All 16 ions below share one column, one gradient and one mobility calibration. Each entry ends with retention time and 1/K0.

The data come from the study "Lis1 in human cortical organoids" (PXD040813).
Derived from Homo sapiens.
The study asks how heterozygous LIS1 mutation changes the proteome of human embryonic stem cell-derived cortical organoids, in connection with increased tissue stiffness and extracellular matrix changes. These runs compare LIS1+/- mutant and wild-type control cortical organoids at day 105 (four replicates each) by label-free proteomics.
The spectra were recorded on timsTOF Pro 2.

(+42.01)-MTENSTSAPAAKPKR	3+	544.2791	11.7	0.760
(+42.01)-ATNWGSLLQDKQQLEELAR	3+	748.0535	76.1	0.930
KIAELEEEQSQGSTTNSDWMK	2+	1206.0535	40.2	1.243
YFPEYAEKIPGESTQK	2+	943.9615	41.4	1.102
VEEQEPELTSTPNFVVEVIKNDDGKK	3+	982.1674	62.9	1.016
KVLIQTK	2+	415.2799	6.5	0.756
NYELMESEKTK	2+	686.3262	17.0	0.953
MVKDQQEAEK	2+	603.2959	1.4	0.884
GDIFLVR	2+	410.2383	44.0	0.742
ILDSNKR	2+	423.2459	1.5	0.765
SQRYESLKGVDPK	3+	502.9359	14.0	0.819
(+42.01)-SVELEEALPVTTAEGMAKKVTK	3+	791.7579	67.9	0.888
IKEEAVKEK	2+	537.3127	3.3	0.842
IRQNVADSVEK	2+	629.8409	10.0	0.923
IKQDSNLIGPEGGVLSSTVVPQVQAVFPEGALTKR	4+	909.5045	78.7	1.009
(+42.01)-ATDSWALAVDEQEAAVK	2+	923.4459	68.6	1.124